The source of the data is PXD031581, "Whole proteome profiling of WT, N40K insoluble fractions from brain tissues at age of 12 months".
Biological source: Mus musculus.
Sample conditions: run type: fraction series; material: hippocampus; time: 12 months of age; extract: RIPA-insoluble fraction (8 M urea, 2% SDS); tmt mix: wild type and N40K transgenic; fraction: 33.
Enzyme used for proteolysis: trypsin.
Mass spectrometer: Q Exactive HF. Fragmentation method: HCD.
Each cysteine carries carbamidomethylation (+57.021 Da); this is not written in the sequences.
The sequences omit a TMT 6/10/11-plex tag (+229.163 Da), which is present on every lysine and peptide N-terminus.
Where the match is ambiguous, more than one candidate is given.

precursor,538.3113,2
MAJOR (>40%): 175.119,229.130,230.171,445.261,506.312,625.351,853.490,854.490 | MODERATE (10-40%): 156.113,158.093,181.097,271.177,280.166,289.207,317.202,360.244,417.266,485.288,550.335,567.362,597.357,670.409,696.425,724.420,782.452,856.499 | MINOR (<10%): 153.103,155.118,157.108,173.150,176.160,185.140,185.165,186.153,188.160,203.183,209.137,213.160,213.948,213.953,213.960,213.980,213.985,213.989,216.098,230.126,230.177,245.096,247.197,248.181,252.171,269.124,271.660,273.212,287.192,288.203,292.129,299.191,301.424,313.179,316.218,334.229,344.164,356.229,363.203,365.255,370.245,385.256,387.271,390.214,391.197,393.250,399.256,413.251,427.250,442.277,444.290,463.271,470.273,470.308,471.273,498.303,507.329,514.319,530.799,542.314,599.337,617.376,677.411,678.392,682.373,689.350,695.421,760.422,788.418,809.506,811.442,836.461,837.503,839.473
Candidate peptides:
- SQPM[+15.9949]VLR (99%)
Organism: Mus musculus
Precursor neutral mass: 1074.608 Da
Order not shown by the fragments: none
Peak identities:
y1-H2O: 157.108
y1-NH3: 158.093
y1: 175.119
cleaved tag: 230.171
y2-NH3: 271.177
y2: 288.203
a1: 289.207
b1: 317.202
internal PM[+15.9949]V: 344.164
y3-NH3: 370.245
y3: 387.271
a2: 417.266
b2-H2O: 427.250
b2: 445.261
y4-CH4SO: 470.308
p-CH4SO²⁺: 506.312
a3: 514.319
b3: 542.314
y5-CH4SO: 567.362
b4-CH4SO: 625.351
b4: 689.350
y6-CH4SO: 695.421
b5-CH4SO: 724.420
a5: 760.422
b5: 788.418
b6-CH4SO: 837.503